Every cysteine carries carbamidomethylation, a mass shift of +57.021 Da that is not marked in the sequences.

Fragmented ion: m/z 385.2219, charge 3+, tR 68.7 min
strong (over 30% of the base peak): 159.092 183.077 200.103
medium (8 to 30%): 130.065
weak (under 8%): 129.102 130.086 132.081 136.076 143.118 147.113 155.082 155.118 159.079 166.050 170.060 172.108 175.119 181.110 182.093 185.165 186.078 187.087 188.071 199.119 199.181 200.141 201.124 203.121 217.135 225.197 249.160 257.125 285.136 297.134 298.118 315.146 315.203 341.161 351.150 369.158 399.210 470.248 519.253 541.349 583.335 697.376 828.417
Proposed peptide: LIVMNLASHR
Est. probability: 90%
Theoretical neutral mass: 1152.6437 Da | Intensity explained: 5% | Bonds covered: 6 of 9 | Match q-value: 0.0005 | Organism: Bombyx mori | Neutral mass: 1152.644 Da | Order not fixed by the main ion series: L1-V3, S8-H9
Peak labels:
y1	175.119
a2	199.181
y3	399.210
y4	470.248
y5	583.335
y6	697.376
y7	828.417

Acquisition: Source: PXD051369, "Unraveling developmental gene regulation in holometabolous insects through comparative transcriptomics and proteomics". Source organism: Bombyx mori. Sample conditions: material: whole animal; time: egg, freshly laid (white); stage: egg. The protease here was trypsin. Acquisition: HCD on Orbitrap Exploris 480.